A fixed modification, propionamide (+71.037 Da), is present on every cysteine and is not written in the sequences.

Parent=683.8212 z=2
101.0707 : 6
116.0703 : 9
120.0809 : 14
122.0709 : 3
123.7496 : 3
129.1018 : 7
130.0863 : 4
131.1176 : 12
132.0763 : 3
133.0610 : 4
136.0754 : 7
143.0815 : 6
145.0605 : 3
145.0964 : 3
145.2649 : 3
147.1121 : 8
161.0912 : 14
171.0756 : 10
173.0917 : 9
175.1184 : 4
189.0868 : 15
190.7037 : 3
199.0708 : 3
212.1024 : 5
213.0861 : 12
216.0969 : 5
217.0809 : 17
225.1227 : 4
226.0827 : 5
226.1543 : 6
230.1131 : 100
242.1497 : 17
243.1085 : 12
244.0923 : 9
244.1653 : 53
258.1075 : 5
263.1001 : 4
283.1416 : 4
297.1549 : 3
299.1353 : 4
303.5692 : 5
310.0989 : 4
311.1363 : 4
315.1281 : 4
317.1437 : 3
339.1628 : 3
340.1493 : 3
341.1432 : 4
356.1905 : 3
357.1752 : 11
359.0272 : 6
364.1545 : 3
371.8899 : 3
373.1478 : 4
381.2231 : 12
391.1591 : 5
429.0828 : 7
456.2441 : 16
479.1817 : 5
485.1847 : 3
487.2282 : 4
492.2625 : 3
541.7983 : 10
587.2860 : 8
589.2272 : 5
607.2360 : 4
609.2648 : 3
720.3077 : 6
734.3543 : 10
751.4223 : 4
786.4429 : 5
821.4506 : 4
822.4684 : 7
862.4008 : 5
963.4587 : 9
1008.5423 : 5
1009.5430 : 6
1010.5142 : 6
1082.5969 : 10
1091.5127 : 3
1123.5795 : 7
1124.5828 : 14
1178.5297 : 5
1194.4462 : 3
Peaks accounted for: 230.1131: int. GAT, 244.1653: y(2)+, 456.2441: y(4)+, 189.0868: b(2)+, 161.0912: a(2)+, 120.0809: imm F, 171.0756: b(2)-H2O+, 734.3543: y(6)+, 963.4587: y(8)+, 147.1121: y(1)+, 587.2860: y(5)+, 129.1018: y(1)-H2O+, 226.1543: y(2)-H2O+, 101.0707: imm Q, 862.4008: y(7)+, 212.1024: int. GAT-H2O, 258.1075: b(3)-H2O+, 1178.5297: y(11)+, 216.0969: int. SGA, 315.1281: b(4)-H2O+, 130.0863: y(1)-NH3+, 1091.5127: y(10)+, 317.1437: int. TSGA
Best match: STSGATQFMPDPK
Probability correct: 99%
PTMs: none
Calculated monoisotopic mass: 1365.6235 Da
Error: +3.2 ppm
Intensity explained: 47%
Precursor neutral mass: 1365.628 Da
Order not shown by the fragments: S1-T2, G4-A5, P10-D11

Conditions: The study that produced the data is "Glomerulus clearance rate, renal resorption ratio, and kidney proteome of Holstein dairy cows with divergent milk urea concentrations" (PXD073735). Species of origin: Bos taurus. Recorded for this sample: strain: German Holstein; material: kidney cortex and medulla; medium: total mixed ration, 15% crude protein. Proteins were proteolysed with trypsin. For these measurements the instrument was Q Exactive HF.